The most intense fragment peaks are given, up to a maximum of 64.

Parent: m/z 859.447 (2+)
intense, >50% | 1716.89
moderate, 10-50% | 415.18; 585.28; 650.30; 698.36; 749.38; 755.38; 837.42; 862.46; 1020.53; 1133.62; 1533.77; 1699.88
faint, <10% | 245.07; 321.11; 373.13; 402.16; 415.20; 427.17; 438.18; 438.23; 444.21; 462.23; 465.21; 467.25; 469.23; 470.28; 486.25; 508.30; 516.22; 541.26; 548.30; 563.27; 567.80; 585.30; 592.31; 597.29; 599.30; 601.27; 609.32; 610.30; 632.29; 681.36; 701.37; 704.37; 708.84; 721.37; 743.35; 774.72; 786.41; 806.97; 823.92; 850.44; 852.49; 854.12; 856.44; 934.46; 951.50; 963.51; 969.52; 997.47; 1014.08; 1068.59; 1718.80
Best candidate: ALVGDEIGTLVSTAESR - near certain
Molecular formula: C72H124N20O28 | Calculated monoisotopic mass: 1716.8894 Da | Explained intensity: 53% | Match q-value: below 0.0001 | Stretches of unproven order: V3-E6, A14-R17
Annotated peaks: {"415.18": "int GDEI", "438.23": "b5-H2O", "444.21": "y4-H2O", "462.23": "y4", "563.27": "y5", "585.28": "b6", "632.29": "y6-H2O", "650.30": "y6", "698.36": "b7", "708.84": "y14-H2O²⁺", "749.38": "y7", "755.38": "b8", "823.92": "y16²⁺", "850.44": "p-H2O²⁺", "856.44": "b9", "862.46": "y8", "951.50": "b10-H2O", "963.51": "y9", "969.52": "b10", "1020.53": "y10", "1068.59": "b11", "1133.62": "y11", "1533.77": "y15"}

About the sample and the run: Proteolytic enzyme: trypsin.